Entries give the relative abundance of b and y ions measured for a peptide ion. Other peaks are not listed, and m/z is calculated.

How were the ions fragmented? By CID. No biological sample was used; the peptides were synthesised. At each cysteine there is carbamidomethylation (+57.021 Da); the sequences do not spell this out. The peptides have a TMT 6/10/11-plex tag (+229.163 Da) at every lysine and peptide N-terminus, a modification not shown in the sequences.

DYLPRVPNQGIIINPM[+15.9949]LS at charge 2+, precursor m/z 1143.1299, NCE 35
* 345.1971;6 [b1]
* 463.2221;13 [y4]
* 508.2605;10 [b2]
* 577.2650;6 [y5]
* 621.3445;13 [b3]
* 685.3749;6 [b10^2+]
* 741.9169;13 [b11^2+]
* 784.4349;3 [y14^2+]
* 798.4590;26 [b12^2+]
* 855.0010;29 [b13^2+]
* 874.4984;10 [b5]
* 912.0225;100 [b14^2+]
* 960.5489;13 [b15^2+]
* 973.5668;19 [b6]
* 1034.0665;35 [b16^2+]
* 1090.6086;35 [b17^2+]
* 1184.6625;3 [b8]
* 1312.7211;13 [b9]
* 1482.8267;13 [b11]
* 1567.8624;3 [y14]
* 1595.9106;16 [b12]
* 1664.9153;13 [y15]
* 1708.9948;26 [b13]
* 1823.0377;32 [b14]
* 1941.0626;6 [y17]

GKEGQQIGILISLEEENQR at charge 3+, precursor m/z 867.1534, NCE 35
* 387.2497;5 [b3^2+]
* 415.7604;1 [b4^2+]
* 417.2205;5 [y3]
* 479.7897;8 [b5^2+]
* 543.8190;55 [b6^2+]
* 546.2631;10 [y4]
* 600.3611;39 [b7^2+]
* 615.8199;3 [y10^2+]
* 628.8718;79 [b8^2+]
* 644.4496;3 [b2]
* 672.3619;12 [y11^2+]
* 675.3057;16 [y5]
* 685.4138;87 [b9^2+]
* 700.8726;1 [y12^2+]
* 741.9559;100 [b10^2+]
* 757.4147;3 [y13^2+]
* 773.4922;6 [b3]
* 798.4979;21 [b11^2+]
* 804.3483;21 [y6]
* 821.4440;5 [y14^2+]
* 830.5136;6 [b4]
* 842.0139;29 [b12^2+]
* 885.4733;3 [y15^2+]
* 898.5559;4 [b13^2+]
* 913.9839;1 [y16^2+]
* 917.4323;16 [y7]
* 958.5722;5 [b5]
* 963.0772;17 [b14^2+]
* 1004.4644;44 [y8]
* 1027.5985;10 [b15^2+]
* 1086.6307;5 [b6]
* 1092.1199;10 [b16^2+]
* 1117.5483;30 [y9]
* 1149.1412;3 [b17^2+]
* 1157.1342;1 [y18^2+]
* 1199.7148;4 [b7]
* 1213.1705;8 [b18^2+]
* 1230.6324;18 [y10]
* 1256.7363;3 [b8]
* 1343.7166;4 [y11]
* 1369.8203;12 [b9]
* 1400.7380;13 [y12]
* 1482.9044;4 [b10]
* 1513.8220;3 [y13]

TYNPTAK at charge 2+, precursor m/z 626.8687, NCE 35
* 323.2103;2 [y4^2+]
* 331.2179;23 [b1]
* 376.2757;25 [y1]
* 447.3128;19 [y2]
* 494.2812;29 [b2]
* 548.3605;15 [y3]
* 608.3242;91 [b3]
* 645.4133;100 [y4]
* 705.3769;4 [b4]
* 759.4562;40 [y5]
* 806.4246;10 [b5]
* 877.4617;14 [b6]
* 922.5195;37 [y6]

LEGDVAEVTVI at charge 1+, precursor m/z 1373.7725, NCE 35
* 472.2969;7 [b2]
* 529.3184;1 [b3]
* 644.3453;39 [b4]
* 743.4137;20 [b5]
* 814.4508;21 [b6]
* 943.4934;74 [b7]
* 1042.5618;100 [b8]
* 1143.6095;54 [b9]
* 1242.6779;57 [b10]

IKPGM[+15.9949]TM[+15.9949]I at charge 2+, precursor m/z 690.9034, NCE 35
* 279.1373;2 [y2]
* 343.2543;25 [b1]
* 380.1850;2 [y3]
* 427.7968;1 [b4^2+]
* 501.3145;16 [b5^2+]
* 519.7799;16 [y7^2+]
* 527.2204;3 [y4]
* 551.8384;30 [b6^2+]
* 584.2418;6 [y5]
* 625.3561;86 [b7^2+]
* 681.2946;91 [y6]
* 700.5121;100 [b2]
* 854.5864;4 [b4]
* 1001.6218;8 [b5]
* 1038.5525;33 [y7]
* 1102.6694;3 [b6]

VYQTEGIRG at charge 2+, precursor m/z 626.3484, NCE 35
* 232.1404;2 [y2]
* 329.2386;35 [b1]
* 345.2245;15 [y3]
* 402.2459;88 [y4]
* 462.2327;1 [y8^2+]
* 492.3019;25 [b2]
* 531.2885;9 [y5]
* 588.8323;54 [b8^2+]
* 620.3605;9 [b3]
* 632.3362;10 [y6]
* 721.4082;21 [b4]
* 760.3948;21 [y7]
* 850.4508;86 [b5]
* 907.4723;48 [b6]
* 923.4581;100 [y8]
* 1020.5563;21 [b7]

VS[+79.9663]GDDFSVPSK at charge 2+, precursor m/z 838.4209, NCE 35
* 329.2386;3 [b1]
* 373.7341;2 [y5^2+]
* 376.2757;68 [y1]
* 447.2683;6 [y6^2+]
* 463.3078;5 [y2]
* 496.2370;10 [b2]
* 504.7818;2 [y7^2+]
* 553.2584;13 [b3]
* 560.3605;100 [y3]
* 562.2953;6 [y8^2+]
* 590.8060;5 [y9^2+]
* 659.4290;19 [y4]
* 668.2854;26 [b4]
* 674.3052;20 [y10^2+]
* 746.4610;26 [y5]
* 783.3123;46 [b5]
* 893.5294;48 [y6]
* 930.3807;11 [b6]
* 1008.5563;30 [y7]
* 1017.4128;4 [b7]
* 1116.4812;16 [b8]
* 1123.5833;4 [y8]
* 1180.6047;32 [y9]
* 1213.5339;1 [b9]
* 1300.5660;18 [b10]
* 1347.6031;3 [y10]

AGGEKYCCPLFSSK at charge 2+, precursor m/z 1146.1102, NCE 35
* 358.2288;2 [b2]
* 376.2757;11 [y1]
* 415.2502;2 [b3]
* 463.3078;15 [y2]
* 544.2928;10 [b4]
* 550.3398;35 [y3]
* 612.8260;2 [b7^2+]
* 692.8413;8 [b8^2+]
* 695.8384;2 [y9^2+]
* 697.4082;33 [y4]
* 741.3677;2 [b9^2+]
* 797.9097;23 [b10^2+]
* 810.4922;4 [y5]
* 871.4440;23 [b11^2+]
* 874.4674;48 [y10^2+]
* 901.5507;25 [b5]
* 907.5450;63 [y6]
* 914.9600;11 [b12^2+]
* 938.9887;4 [y11^2+]
* 958.4760;3 [b13^2+]
* 967.4995;13 [y12^2+]
* 996.0102;63 [y13^2+]
* 1064.6140;26 [b6]
* 1067.5757;100 [y7]
* 1224.6448;15 [b7]
* 1227.6063;29 [y8]
* 1384.6754;24 [b8]
* 1390.6697;34 [y9]
* 1481.7281;2 [b9]
* 1594.8121;34 [b10]
* 1741.8806;48 [b11]
* 1747.9276;19 [y10]
* 1828.9126;17 [b12]
* 1876.9701;2 [y11]
* 1915.9447;13 [b13]
* 1933.9916;16 [y12]
* 1991.0131;11 [y13]

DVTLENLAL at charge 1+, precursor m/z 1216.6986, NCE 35
* 345.1971;8 [b1]
* 444.2656;19 [b2]
* 545.3132;29 [b3]
* 658.3973;35 [b4]
* 787.4399;73 [b5]
* 901.4828;83 [b6]
* 1014.5669;100 [b7]
* 1085.6040;60 [b8]

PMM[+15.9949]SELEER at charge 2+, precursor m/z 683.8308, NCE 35
* 304.1616;100 [y2]
* 327.2230;2 [b1]
* 381.6851;2 [y6^2+]
* 433.2041;4 [y3]
* 458.2635;14 [b2]
* 520.7230;5 [y8^2+]
* 546.2882;53 [y4]
* 605.2988;16 [b3]
* 692.3309;5 [b4]
* 762.3629;11 [y6]
* 821.3735;37 [b5]
* 909.3982;5 [y7]
* 934.4575;11 [b6]
* 1040.4387;4 [y8]
* 1063.5001;94 [b7]
* 1192.5427;32 [b8]

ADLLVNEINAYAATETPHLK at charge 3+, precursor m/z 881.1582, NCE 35
* 301.2073;2 [b1]
* 313.7130;7 [y3^2+]
* 362.2394;10 [y4^2+]
* 376.2757;20 [y1]
* 412.7632;3 [y5^2+]
* 416.2343;8 [b2]
* 477.2845;1 [y6^2+]
* 489.3598;18 [y2]
* 527.8083;8 [y7^2+]
* 529.3184;4 [b3]
* 563.3269;7 [y8^2+]
* 598.8455;5 [y9^2+]
* 626.4187;13 [y3]
* 642.4024;80 [b4]
* 680.3771;7 [y10^2+]
* 715.8957;3 [y11^2+]
* 723.4715;100 [y4]
* 741.4708;31 [b5]
* 772.9172;8 [y12^2+]
* 824.5192;37 [y5]
* 829.4592;6 [y13^2+]
* 855.5137;7 [b6]
* 951.0020;6 [y15^2+]
* 953.5618;14 [y6]
* 984.5563;16 [b7]
* 1000.5361;5 [y16^2+]
* 1054.6094;24 [y7]
* 1057.0781;2 [y17^2+]
* 1077.0575;10 [b18^2+]
* 1097.6404;17 [b8]
* 1113.6202;8 [y18^2+]
* 1125.6465;19 [y8]
* 1133.5995;17 [b19^2+]
* 1171.1337;2 [y19^2+]
* 1196.6836;17 [y9]
* 1211.6833;7 [b9]
* 1282.7205;14 [b10]
* 1359.7469;6 [y10]
* 1430.7841;3 [y11]
* 1445.7838;9 [b11]
* 1516.8209;6 [b12]
* 1544.8270;2 [y12]
* 1587.8580;6 [b13]
* 1688.9056;2 [b14]
* 1817.9482;3 [b15]
* 1918.9960;2 [b16]

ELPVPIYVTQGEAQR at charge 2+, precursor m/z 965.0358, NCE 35
* 359.2128;30 [b1]
* 374.2146;5 [y3]
* 444.7303;10 [y8^2+]
* 472.2969;42 [b2]
* 560.2787;4 [y5]
* 569.3496;14 [b3]
* 631.3304;2 [y11^2+]
* 668.4180;43 [b4]
* 688.3373;2 [y6]
* 729.3910;2 [y13^2+]
* 765.4708;1 [b5]
* 785.9330;3 [y14^2+]
* 789.3849;11 [y7]
* 878.5549;10 [b6]
* 888.4534;8 [y8]
* 1041.6182;8 [b7]
* 1051.5167;13 [y9]
* 1140.6866;8 [b8]
* 1164.6007;2 [y10]
* 1241.7343;3 [b9]
* 1261.6536;83 [y11]
* 1360.7219;5 [y12]
* 1369.7928;3 [b10]
* 1426.8143;1 [b11]
* 1457.7747;100 [y13]
* 1555.8569;6 [b12]
* 1570.8588;18 [y14]
* 1626.8940;2 [b13]
* 1754.9526;4 [b14]

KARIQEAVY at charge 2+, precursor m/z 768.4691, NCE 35
* 281.1496;1 [y2]
* 464.3288;3 [b4^2+]
* 528.3581;12 [b5^2+]
* 587.4281;13 [b1]
* 592.8794;80 [b6^2+]
* 628.3979;87 [b7^2+]
* 658.4652;5 [b2]
* 677.9322;100 [b8^2+]
* 722.3719;2 [y6]
* 814.5663;3 [b3]
* 878.4730;5 [y7]
* 927.6504;2 [b4]
* 949.5101;12 [y8]
* 1055.7090;2 [b5]
* 1184.7516;2 [b6]
* 1255.7887;4 [b7]
* 1354.8571;2 [b8]